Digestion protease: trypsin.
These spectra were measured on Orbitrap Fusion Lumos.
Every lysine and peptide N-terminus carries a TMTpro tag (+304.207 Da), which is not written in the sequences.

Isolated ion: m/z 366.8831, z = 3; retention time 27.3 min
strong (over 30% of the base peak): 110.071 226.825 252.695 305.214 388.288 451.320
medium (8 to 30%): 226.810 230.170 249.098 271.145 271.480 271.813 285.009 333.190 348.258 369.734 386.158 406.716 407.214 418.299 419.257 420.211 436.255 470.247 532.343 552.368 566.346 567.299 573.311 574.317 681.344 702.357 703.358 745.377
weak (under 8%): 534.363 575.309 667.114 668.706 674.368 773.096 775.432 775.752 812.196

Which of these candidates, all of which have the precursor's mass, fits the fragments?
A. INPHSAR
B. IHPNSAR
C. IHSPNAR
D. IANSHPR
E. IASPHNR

A; INPHSAR. Series b and y, matched ions: 6 for A, 3 for B, 2 for C, 2 for D and 2 for E.

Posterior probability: 95%
Annotated peaks:
333.190,y3 +SAR
470.247,y4 +H
567.299,y5 +P
681.344,y6 +N
418.299,b1 +I
532.343,b2 +N
110.071,H immonium
305.214,cleaved tag